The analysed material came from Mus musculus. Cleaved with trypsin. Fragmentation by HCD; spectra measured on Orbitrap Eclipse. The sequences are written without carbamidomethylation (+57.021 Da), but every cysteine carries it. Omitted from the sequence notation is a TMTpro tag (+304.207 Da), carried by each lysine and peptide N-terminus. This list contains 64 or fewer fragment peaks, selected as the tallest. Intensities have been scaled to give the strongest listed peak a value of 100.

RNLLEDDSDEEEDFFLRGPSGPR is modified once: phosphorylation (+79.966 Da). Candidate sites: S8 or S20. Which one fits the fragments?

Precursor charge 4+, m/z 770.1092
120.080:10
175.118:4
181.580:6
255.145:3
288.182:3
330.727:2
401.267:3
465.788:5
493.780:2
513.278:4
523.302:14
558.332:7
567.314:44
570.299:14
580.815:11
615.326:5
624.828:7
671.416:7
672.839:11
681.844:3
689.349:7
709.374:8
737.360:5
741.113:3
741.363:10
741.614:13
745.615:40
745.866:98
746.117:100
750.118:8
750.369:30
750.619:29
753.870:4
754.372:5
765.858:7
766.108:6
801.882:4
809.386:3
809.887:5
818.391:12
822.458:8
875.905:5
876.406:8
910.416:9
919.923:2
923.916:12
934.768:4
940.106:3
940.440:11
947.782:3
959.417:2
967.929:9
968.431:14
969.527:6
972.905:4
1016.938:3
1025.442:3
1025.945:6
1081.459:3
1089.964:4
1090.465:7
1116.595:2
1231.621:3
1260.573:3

What is seen for y10++ at 567.314, y6 at 570.299 and y14++ at 818.391 fits S8 and does not fit S20. Site assignment: S8 (RNLLEDDS[Phospho]DEEEDFFLRGPSGPR).

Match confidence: 99%
Ions assigned:
120.08,F immonium
175.12,y1
255.15,y2-NH3
288.18,b2++
401.27,b4++
465.79,b5++
493.78,y9++
513.28,y5
523.30,b6++
558.33,b2-NH3
567.31,y10++
570.30,y6
580.82,b7++
615.33,b8-H3PO4++
624.83,y11++
671.42,b3-NH3
672.84,b9-H3PO4++
689.35,y12++
709.37,y7-NH3
737.36,b10-H3PO4++
745.62,parent-H3PO4++++
745.87,parent-H3PO4++++ iso1
746.12,parent-H3PO4++++ iso2
753.87,y13++
754.37,y13++ iso1
765.86,parent-NH3++++
766.11,parent-NH3++++ iso1
801.88,b11-H3PO4++
809.39,y14-H2O++
809.89,y14-H2O++ iso1
818.39,y14++
822.46,y8-NH3
875.91,y15++
876.41,y15++ iso1
910.42,y16-H3PO4++
923.92,b13-H3PO4++
967.93,y17-H3PO4++
968.43,b22+++
969.53,y9-NH3
972.91,b13++
1025.44,y18-H3PO4++
1025.95,y18-H3PO4++ iso1
1089.96,y19-H3PO4++
1090.47,y19-H3PO4++ iso1
1116.60,y10-NH3
1231.62,y11-NH3